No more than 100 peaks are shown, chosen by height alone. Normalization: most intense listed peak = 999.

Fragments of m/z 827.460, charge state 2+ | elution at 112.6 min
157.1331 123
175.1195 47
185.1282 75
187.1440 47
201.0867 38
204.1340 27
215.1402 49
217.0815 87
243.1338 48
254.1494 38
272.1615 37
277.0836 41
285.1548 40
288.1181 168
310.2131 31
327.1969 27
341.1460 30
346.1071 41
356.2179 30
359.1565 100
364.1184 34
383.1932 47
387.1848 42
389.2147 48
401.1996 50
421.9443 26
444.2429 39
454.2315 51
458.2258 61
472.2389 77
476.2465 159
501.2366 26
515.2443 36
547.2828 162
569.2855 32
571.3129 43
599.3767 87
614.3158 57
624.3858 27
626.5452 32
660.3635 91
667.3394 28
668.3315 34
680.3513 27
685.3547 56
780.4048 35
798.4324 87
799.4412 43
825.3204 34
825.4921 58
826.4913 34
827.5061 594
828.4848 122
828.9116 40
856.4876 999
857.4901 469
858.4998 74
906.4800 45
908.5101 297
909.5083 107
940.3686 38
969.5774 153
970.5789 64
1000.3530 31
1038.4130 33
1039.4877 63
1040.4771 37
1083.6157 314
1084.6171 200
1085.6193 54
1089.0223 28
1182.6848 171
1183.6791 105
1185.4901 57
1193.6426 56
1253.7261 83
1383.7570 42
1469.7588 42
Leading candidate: AISEAVNIPVIASGGAGK
Estimated confidence: confident
Mods: none
Elemental formula: C72H124N20O24
Matched intensity: 62%
Protein match: Imidazole glycerol phosphate synthase subunit HisF (hisF, O66567)
Residues: 189-206
Taxon: Aquifex aeolicus
Order not shown by the fragments: A1-I2, P9-V10, G14-A16, G17-K18
Peak labels: 157.1331 a2+, 185.1282 b2+, 201.0867 internal EA, 204.1340 y2+, 217.0815 internal SE, 254.1494 b3-H2O+, 272.1615 b3+, 285.1548 internal AVN, 288.1181 internal SEA, 310.2131 internal IPV, 383.1932 b4-H2O+, 387.1848 internal SEAV, 389.2147 y5+, 401.1996 b4+, 444.2429 a5+, 454.2315 b5-H2O+, 472.2389 b5+, 476.2465 y6+, 547.2828 y7+, 571.3129 b6+, 660.3635 y8+, 667.3394 b7-H2O+, 668.3315 b7-NH3+, 685.3547 b7+, 798.4324 b8+, 799.4412 b8+ 13C, 856.4876 y10+, 857.4901 y10+ 13C, 858.4998 y10+ 13C2, 969.5774 y11+, 970.5789 y11+ 13C, 1083.6157 y12+, 1084.6171 y12+ 13C, 1085.6193 y12+ 13C2, 1182.6848 y13+, 1183.6791 y13+ 13C, 1253.7261 y14+

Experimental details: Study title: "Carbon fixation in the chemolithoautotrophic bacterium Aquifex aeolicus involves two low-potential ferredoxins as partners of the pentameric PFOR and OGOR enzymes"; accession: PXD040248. The sample comes from Aquifex aeolicus. Experimental condition: strain: VF5; material: cells; medium: SME mineral medium with thiosulfate under H2/CO2; time: late exponential phase; extract: total protein extract (5% SDS), S-Trap digestion. The digesting enzyme was trypsin. Instrument: Q Exactive; fragmentation: HCD.